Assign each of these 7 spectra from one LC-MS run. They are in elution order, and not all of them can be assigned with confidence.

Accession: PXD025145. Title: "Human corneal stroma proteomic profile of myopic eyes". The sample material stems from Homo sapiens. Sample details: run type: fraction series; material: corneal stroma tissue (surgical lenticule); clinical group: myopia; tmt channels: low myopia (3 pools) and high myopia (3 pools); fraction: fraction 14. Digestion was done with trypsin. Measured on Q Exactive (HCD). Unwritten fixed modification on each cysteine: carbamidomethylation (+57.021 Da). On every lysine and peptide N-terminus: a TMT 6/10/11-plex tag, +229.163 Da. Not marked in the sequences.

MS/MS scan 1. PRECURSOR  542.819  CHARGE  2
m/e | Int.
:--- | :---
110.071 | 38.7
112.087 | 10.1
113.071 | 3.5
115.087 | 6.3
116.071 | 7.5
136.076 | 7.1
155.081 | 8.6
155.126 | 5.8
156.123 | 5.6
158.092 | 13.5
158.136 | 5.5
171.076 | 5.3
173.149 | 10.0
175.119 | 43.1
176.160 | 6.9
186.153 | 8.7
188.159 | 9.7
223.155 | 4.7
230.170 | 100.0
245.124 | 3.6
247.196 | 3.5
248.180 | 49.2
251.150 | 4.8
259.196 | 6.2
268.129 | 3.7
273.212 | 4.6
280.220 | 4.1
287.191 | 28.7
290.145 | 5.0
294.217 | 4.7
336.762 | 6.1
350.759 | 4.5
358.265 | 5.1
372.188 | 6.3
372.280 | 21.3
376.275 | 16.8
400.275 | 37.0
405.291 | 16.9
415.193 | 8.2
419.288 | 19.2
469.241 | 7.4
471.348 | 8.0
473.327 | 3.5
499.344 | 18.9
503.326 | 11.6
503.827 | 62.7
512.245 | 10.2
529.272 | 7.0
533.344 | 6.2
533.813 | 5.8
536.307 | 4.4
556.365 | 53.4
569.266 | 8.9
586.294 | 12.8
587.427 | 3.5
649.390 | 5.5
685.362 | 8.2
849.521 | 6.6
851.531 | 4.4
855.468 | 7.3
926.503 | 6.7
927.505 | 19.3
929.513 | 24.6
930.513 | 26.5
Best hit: GLVGPP[+15.9949]GSR (70%); or anything else (30%)
Interpreted peaks:
* 112.087 = imm R-NH3
* 158.092 = y1-NH3
* 175.119 = y1
* 230.170 = cleaved tag
* 245.124 = y2-NH3
* 259.196 = a1
* 268.129 = int(GPP[+15.9949])
* 287.191 = b1
* 372.280 = a2
* 400.275 = b2
* 415.193 = y4-NH3
* 471.348 = a3
* 499.344 = b3
* 512.245 = y5-NH3
* 529.272 = y5
* 533.813 = precursor-H2O^2+
* 556.365 = b4
* 569.266 = y6-NH3
* 586.294 = y6
* 685.362 = y7

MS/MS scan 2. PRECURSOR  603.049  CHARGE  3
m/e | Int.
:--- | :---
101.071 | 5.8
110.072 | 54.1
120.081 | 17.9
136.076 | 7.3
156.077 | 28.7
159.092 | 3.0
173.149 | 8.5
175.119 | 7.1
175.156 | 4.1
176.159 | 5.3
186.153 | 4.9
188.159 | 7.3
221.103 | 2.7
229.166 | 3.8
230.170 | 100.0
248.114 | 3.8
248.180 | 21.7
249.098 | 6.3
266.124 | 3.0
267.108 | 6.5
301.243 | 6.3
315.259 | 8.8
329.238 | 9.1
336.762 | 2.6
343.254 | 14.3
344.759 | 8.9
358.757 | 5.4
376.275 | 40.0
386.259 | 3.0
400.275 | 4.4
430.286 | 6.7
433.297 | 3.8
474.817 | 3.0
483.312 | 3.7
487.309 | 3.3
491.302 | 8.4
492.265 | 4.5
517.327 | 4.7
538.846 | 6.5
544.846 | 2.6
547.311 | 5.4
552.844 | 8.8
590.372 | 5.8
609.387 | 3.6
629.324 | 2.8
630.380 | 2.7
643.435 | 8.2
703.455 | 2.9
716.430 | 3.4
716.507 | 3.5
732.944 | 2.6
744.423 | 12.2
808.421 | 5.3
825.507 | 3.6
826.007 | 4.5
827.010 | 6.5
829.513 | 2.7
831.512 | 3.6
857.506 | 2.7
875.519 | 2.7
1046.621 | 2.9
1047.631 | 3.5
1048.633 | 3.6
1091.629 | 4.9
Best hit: LKP[+15.9949]YGALVDK (65%); or anything else (35%)
Interpreted peaks:
* 136.076 = imm Y
* 230.170 = cleaved tag
* 315.259 = a1
* 343.254 = b1
* 376.275 = y1
* 491.302 = y2
* 517.327 = b5^2+
* 552.844 = b6^2+
* 590.372 = y3
* 609.387 = b7^2+
* 703.455 = y4
* 716.430 = b9^2+
* 732.944 = y9^2+
* 831.512 = y6

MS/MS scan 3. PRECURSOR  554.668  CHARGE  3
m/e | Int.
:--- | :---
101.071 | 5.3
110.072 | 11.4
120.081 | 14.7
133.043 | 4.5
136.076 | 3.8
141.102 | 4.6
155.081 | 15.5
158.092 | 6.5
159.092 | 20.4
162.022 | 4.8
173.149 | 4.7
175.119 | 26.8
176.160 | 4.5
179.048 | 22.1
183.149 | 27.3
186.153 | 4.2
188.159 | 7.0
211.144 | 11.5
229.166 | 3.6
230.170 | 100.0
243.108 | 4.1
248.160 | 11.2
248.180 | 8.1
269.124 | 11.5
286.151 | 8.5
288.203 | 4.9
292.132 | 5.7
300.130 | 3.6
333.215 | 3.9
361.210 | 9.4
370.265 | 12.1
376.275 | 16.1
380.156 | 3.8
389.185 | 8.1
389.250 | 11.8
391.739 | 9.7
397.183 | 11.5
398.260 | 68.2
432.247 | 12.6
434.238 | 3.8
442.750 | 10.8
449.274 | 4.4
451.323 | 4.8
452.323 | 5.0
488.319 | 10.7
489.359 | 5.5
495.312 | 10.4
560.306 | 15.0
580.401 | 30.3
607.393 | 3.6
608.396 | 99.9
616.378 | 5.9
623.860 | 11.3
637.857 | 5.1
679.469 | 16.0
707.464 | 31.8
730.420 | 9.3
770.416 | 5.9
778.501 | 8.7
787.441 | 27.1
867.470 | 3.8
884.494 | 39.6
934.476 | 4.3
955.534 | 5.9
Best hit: PAPLVAPGNQVTLR (99%)
Interpreted peaks:
* 101.071 = imm Q
* 155.081 = int(PG)
* 158.092 = y1-NH3
* 175.119 = y1
* 183.149 = int(PL-CO)
* 211.144 = int(PL)
* 230.170 = cleaved tag
* 243.108 = int(NQ)
* 269.124 = int(PGN)
* 288.203 = y2
* 300.130 = int(GNQ)
* 370.265 = a2
* 389.250 = y3
* 397.183 = int(PGNQ)
* 398.260 = b2
* 434.238 = y8-NH3^2+
* 442.750 = y8^2+
* 488.319 = y4
* 495.312 = b3
* 580.401 = a4
* 608.396 = b4
* 616.378 = y5
* 679.469 = a5
* 707.464 = b5
* 730.420 = y6
* 770.416 = y7-NH3
* 778.501 = b6
* 787.441 = y7
* 867.470 = y8-NH3
* 884.494 = y8
* 955.534 = y9

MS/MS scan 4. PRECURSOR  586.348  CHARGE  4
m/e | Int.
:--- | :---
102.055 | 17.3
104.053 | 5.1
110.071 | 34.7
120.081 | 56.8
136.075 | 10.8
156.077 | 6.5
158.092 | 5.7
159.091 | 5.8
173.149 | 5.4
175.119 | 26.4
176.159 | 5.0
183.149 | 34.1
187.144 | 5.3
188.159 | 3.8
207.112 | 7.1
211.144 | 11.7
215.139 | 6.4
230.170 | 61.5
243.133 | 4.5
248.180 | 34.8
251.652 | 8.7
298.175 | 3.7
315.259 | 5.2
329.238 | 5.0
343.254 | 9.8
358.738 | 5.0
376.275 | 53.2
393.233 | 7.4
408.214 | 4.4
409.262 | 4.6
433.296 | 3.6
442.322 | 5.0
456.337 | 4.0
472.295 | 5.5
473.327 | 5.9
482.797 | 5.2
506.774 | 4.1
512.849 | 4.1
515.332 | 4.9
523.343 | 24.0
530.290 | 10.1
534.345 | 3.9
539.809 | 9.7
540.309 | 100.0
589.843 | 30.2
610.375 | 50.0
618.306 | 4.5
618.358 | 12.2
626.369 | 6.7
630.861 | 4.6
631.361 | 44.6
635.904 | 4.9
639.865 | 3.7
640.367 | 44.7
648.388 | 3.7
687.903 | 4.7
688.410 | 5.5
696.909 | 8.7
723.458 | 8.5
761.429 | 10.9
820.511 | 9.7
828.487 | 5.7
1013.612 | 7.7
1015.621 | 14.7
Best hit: KETFDVTLEPLSFK isolated at M+1 (99%)
Interpreted peaks:
* 102.055 = imm E
* 120.081 = imm F
* 183.149 = int(PL-CO)
* 187.144 = int(TL-CO)
* 211.144 = int(PL)
* 215.139 = int(TL)
* 230.170 = cleaved tag
* 243.133 = int(LE)
* 298.175 = int(PLS)
* 358.738 = b2^2+
* 376.275 = y1
* 409.262 = b3^2+
* 482.797 = b4^2+
* 523.343 = y2
* 540.309 = b5^2+
* 589.843 = b6^2+
* 610.375 = y3
* 631.361 = b7-H2O^2+
* 640.367 = b7^2+
* 687.903 = b8-H2O^2+
* 688.410 = b8-H2O^2+ isotope
* 696.909 = b8^2+
* 723.458 = y4
* 761.429 = b9^2+
* 820.511 = y5

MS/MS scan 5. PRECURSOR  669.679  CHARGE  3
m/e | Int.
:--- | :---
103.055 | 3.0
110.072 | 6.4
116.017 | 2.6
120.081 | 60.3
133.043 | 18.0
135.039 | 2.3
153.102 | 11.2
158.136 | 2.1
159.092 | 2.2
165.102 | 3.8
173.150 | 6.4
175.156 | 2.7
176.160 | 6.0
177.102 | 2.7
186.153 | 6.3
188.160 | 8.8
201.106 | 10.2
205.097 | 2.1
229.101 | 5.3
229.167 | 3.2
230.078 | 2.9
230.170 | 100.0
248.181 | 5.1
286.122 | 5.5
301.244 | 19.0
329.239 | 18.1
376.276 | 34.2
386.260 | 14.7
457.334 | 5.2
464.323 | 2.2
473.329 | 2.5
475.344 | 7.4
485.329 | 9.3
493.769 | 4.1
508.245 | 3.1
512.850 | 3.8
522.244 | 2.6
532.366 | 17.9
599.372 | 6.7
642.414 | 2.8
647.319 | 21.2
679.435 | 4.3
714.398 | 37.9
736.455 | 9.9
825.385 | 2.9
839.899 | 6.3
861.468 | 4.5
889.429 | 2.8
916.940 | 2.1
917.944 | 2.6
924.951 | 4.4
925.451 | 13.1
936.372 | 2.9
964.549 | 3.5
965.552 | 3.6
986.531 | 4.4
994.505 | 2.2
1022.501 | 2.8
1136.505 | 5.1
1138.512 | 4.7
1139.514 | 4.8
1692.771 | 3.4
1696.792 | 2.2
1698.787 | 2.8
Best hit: unidentified

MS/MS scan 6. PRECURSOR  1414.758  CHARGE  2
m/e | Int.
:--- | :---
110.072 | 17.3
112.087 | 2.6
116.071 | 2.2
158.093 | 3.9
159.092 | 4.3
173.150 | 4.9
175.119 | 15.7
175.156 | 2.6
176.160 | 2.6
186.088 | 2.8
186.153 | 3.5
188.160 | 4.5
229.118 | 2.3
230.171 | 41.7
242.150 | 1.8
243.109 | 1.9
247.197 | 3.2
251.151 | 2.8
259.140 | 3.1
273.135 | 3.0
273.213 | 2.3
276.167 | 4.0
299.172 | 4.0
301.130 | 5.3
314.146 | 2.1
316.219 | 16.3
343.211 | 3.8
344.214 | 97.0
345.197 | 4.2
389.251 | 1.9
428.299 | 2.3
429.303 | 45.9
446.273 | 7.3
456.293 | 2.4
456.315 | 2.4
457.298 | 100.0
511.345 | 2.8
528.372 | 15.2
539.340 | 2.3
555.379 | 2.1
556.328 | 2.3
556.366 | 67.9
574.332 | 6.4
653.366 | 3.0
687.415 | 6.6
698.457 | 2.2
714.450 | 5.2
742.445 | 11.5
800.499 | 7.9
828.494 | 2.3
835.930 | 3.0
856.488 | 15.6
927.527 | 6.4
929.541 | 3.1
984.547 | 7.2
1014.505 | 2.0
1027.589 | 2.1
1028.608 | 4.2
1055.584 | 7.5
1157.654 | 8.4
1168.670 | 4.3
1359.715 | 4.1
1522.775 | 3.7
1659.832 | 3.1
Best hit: NLVWNAGALHYSDEVEIIQGLTR isolated at M+1 (99%)
Interpreted peaks:
* 110.072 = imm H
* 112.087 = imm R-NH3
* 158.093 = y1-NH3
* 159.092 = imm W
* 175.119 = y1
* 186.088 = int(NA)
* 229.118 = int(EV)
* 230.171 = cleaved tag
* 242.150 = int(IQ)
* 243.109 = int(NAG)
* 251.151 = int(LH)
* 259.140 = y2-NH3
* 273.135 = int(WN-CO)
* 276.167 = y2
* 299.172 = int(IQG)
* 301.130 = int(WN)
* 314.146 = int(NAGA)
* 316.219 = a1
* 344.214 = b1
* 389.251 = y3
* 429.303 = a2
* 446.273 = y4
* 457.298 = b2
* 528.372 = a3
* 539.340 = b3-NH3
* 556.366 = b3
* 574.332 = y5
* 687.415 = y6
* 714.450 = a4
* 742.445 = b4
* 800.499 = y7
* 828.494 = a5
* 835.930 = b13^2+
* 856.488 = b5
* 927.527 = b6
* 929.541 = y8
* 984.547 = b7
* 1014.505 = b16^2+
* 1027.589 = a8
* 1028.608 = y9
* 1055.584 = b8
* 1157.654 = y10
* 1168.670 = b9
* 1359.715 = y12
* 1522.775 = y13
* 1659.832 = y14

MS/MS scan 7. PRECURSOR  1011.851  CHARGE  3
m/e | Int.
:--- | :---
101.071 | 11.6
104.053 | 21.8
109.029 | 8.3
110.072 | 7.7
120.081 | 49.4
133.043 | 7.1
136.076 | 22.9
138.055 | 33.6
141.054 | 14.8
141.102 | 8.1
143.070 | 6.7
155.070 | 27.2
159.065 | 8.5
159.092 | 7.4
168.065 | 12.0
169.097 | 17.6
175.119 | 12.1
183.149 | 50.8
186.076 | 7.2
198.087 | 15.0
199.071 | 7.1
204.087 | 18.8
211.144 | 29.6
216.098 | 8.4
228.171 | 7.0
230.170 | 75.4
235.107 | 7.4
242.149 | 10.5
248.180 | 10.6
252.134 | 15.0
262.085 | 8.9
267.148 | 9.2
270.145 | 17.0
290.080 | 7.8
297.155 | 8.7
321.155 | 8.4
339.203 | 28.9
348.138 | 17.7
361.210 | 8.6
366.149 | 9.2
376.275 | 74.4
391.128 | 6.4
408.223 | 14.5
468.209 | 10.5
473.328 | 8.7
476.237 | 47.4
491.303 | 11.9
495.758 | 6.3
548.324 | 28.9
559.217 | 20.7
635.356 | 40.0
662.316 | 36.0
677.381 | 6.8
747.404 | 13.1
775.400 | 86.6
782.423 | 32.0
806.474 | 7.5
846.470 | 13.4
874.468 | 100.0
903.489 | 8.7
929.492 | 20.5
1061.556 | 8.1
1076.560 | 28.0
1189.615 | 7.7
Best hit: MDWLVPATCEPIQSVFFFSGDK isolated at M+1 (99%)
Interpreted peaks:
* 101.071 = imm Q
* 104.053 = imm M
* 120.081 = imm F
* 133.043 = imm C(cam)
* 141.102 = int(PA-CO)
* 159.092 = imm W
* 169.097 = int(PA)
* 183.149 = int(PI-CO)
* 198.087 = int(QS-H2O)
* 211.144 = int(PI)
* 216.098 = int(QS)
* 230.170 = cleaved tag
* 235.107 = int(FS)
* 242.149 = int(IQ)
* 252.134 = int(PAT-H2O)
* 262.085 = int(TC)
* 270.145 = int(PAT)
* 290.080 = int(CE)
* 339.203 = int(PIQ)
* 361.210 = b1
* 376.275 = y1
* 391.128 = int(TCE)
* 476.237 = b2
* 491.303 = y2
* 548.324 = y3
* 559.217 = int(PATCE)
* 635.356 = y4
* 662.316 = b3
* 747.404 = a4
* 775.400 = b4
* 782.423 = y5
* 846.470 = a5
* 874.468 = b5
* 929.492 = y6
* 1076.560 = y7